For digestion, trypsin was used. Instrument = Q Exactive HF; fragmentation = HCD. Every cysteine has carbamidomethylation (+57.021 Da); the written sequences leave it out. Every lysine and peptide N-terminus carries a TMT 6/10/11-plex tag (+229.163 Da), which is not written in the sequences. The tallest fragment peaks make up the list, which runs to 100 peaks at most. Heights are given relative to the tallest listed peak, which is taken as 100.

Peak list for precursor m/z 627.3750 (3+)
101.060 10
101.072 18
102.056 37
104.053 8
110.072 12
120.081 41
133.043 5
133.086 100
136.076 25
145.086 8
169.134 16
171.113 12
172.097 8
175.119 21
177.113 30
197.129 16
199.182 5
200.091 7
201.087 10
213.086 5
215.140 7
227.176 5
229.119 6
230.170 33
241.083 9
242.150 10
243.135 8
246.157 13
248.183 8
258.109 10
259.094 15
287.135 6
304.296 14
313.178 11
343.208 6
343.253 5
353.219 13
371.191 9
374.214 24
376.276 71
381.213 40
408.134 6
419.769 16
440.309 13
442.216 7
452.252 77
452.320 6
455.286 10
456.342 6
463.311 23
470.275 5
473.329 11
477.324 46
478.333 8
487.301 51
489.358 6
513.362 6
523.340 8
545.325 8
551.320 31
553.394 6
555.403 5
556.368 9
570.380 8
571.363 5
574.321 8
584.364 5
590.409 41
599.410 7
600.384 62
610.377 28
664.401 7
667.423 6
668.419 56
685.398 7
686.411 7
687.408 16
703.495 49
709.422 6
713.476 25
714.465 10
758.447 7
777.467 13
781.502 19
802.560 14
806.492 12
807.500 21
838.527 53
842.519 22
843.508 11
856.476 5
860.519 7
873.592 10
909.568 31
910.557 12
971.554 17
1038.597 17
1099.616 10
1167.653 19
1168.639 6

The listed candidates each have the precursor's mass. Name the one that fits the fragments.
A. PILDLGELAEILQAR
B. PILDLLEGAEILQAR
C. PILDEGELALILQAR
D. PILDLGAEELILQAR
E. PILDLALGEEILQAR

Best fit: D
b and y ion matches: 11 for A, 10 for B, 10 for C, 17 for D and 10 for E.

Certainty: 99%
Annotated peaks: 101.07 (imm(Q)) | 102.06 (imm(E)) | 175.12 (y1) | 230.17 (cleaved tag) | 242.15 (LGA internal) | 246.16 (y2) | 258.11 (GAE internal) | 374.21 (y3) | 440.31 (b2) | 455.29 (ILDL internal) | 470.28 (y4-NH3) | 487.30 (y4) | 553.39 (b3) | 600.38 (y5) | 668.42 (b4) | 713.48 (y6) | 781.50 (b5) | 838.53 (b6) | 842.52 (y7) | 909.57 (b7) | 971.55 (y8) | 1038.60 (b8) | 1099.62 (y10) | 1167.65 (b9)